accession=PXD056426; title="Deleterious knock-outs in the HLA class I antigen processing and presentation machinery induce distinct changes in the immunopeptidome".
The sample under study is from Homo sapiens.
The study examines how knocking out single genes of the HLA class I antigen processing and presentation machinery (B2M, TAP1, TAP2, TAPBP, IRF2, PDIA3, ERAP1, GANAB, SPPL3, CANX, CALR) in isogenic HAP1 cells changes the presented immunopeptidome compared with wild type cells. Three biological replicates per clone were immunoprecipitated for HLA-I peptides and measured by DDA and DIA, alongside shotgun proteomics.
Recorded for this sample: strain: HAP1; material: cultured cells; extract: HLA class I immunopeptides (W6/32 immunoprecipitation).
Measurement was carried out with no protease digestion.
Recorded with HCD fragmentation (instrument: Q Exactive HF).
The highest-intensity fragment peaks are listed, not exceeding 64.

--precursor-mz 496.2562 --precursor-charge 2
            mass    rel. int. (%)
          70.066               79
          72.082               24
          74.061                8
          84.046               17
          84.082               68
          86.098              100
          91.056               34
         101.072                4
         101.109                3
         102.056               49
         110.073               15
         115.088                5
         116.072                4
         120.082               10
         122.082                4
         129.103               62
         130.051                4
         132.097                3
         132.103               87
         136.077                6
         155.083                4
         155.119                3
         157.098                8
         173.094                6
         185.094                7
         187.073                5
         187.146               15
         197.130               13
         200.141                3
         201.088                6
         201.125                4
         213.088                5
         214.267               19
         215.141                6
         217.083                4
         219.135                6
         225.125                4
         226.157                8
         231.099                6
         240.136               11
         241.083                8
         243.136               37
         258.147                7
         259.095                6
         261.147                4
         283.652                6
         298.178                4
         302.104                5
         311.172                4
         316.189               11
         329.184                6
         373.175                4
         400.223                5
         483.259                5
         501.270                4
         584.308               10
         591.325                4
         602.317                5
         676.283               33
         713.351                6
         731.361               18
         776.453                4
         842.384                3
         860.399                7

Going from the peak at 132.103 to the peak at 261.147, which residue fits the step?
The step is 129.044; glutamate (E) has residue mass 129.043 and matches it.

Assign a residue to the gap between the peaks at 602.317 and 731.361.
The gap equals 129.044 and corresponds to glutamate (E), which has a residue mass of 129.043.

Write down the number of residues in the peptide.
9 amino acid residues.

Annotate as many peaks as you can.
m/z 132.103: y1+ +L
m/z 261.147: y2+ +E
m/z 258.147: b2+ +KE
m/z 329.184: b3+ +A
m/z 400.223: b4+ +A
m/z 501.270: b5+ +T
m/z 602.317: b6+ +T
m/z 731.361: b7+ +E
m/z 860.399: b8+ +E
m/z 243.136: y2-H2O+
m/z 240.136: b2-H2O+
m/z 311.172: b3-H2O+
m/z 483.259: b5-H2O+
m/z 584.308: b6-H2O+
m/z 713.351: b7-H2O+
m/z 101.109: a1+
m/z 373.175: internal EAAT
m/z 74.061: imm T
m/z 84.046: imm E-H2O
m/z 84.082: imm K-NH3
m/z 86.098: imm L/I
m/z 102.056: imm E

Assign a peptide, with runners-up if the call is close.
KEAATTEEL
Certainty: confident, 99%
Alternatives: nothing close

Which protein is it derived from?
Nesprin-2 (SYNE2, Q8WXH0), residues 3499 to 3507.

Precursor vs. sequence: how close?
The theoretical value, m/z 496.2508, yields a relative error of +11.0 ppm.